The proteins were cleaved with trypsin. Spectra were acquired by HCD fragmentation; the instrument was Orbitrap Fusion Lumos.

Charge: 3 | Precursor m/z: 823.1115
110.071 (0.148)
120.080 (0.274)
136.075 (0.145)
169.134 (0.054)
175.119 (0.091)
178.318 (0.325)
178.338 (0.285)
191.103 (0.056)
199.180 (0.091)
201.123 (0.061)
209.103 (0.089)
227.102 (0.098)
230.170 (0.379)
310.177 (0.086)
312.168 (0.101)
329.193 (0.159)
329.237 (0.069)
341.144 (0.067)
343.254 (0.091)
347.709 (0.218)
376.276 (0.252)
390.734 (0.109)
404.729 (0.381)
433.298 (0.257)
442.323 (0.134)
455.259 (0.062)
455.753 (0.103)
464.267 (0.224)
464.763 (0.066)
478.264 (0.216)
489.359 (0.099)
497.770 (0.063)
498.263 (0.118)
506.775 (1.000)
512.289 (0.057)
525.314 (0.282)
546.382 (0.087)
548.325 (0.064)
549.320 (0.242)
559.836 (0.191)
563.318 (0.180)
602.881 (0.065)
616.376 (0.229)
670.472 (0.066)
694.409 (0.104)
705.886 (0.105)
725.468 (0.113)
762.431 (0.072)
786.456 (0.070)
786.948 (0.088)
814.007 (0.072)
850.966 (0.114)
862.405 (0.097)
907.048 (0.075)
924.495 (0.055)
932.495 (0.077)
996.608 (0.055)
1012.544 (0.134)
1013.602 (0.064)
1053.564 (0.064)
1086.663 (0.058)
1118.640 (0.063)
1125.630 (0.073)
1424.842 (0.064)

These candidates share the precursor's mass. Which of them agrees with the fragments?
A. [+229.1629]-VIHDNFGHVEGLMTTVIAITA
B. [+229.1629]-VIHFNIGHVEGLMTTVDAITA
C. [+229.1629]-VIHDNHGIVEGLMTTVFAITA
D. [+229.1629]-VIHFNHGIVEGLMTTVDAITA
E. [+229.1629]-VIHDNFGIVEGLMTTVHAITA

E

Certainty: 99%
Labelled peaks: [(191.103, "y2+ +TA"), (512.289, "y5+ +HAI"), (329.237, "b1+ +[+229.1629]-V"), (442.323, "b2+ +I"), (694.409, "b4+ +HD"), (347.709, "b4++"), (404.729, "b5++ +N"), (478.264, "b6++ +F"), (1012.544, "b7+ +G"), (506.775, "b7++"), (1125.630, "b8+ +I"), (563.318, "b8++"), (705.886, "b11++ +VEG"), (762.431, "b12++ +L"), (497.770, "b7-H2O++"), (498.263, "b7-NH3++"), (110.071, "imm. H"), (120.080, "imm. F"), (230.170, "cleaved tag")]